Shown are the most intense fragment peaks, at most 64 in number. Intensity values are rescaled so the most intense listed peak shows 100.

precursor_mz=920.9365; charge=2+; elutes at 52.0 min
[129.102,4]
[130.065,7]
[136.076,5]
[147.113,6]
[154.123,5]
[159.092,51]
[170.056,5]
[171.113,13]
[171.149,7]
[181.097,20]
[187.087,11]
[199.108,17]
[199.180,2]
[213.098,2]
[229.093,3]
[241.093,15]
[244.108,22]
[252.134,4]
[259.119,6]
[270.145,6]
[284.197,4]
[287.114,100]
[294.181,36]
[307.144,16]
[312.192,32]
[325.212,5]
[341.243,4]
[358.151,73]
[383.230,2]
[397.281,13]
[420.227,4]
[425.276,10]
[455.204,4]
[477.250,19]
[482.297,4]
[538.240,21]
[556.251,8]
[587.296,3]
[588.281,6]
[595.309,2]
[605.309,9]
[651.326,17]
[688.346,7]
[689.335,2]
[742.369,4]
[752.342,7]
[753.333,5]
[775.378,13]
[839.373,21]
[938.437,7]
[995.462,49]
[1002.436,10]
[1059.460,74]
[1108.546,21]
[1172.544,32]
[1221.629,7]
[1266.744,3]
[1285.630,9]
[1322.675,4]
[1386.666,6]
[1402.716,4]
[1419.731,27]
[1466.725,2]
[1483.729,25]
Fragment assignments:
y1	147.11
y2	307.14
y3	420.23
y4	477.25
y5	605.31
y6	752.34
y7	839.37
y8	1002.44
y9	1059.46
y10	1172.54
y11	1285.63
y12	1386.67
y13	1483.73
y13++	742.37
b2	287.11
b3	358.15
b4	455.20
b5	556.25
y1-H2O	129.10
y5-NH3	588.28
y6-CH4SO	688.35
y7-CH4SO	775.38
y8-CH4SO	938.44
y9-CH4SO	995.46
y10-CH4SO	1108.55
y11-CH4SO	1221.63
y12-CH4SO	1322.68
y13-CH4SO	1419.73
b5-H2O	538.24
b6-H2O	651.33
a2	259.12
int(IG)	171.11
int(PT-H2O)	181.10
int(PT)	199.11
int(APT-H2O)	252.13
int(APT)	270.15
int(LIG)	284.20
int(PTL-H2O)	294.18
int(PTL)	312.19
int(APTL)	383.23
int(PTLI)	425.28
int(PTLIG)	482.30
imm(Y)	136.08
imm(W)	159.09
Assignment: [Carbamyl]-GWAPTLIGYSM[Oxidation]QGLC[Carbamidomethyl]K, probability 85%
Mods: carbamylation on the N-terminus, oxidation on M11 and carbamidomethylation on C15; Matched intensity: 87%; Cleavages seen: 14 of 15; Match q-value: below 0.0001; Neutral mass: 1839.858 Da; Order taken from the database: G1-W2

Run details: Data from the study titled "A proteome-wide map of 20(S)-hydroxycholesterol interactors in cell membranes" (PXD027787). The sample material stems from Mus musculus. Sample conditions: strain: NIH3T3; material: cell lysate; extract: biotinylated 20(S)-hydroxycholesterol probe pulldown. The digest was prepared with trypsin. Fragmentation by HCD.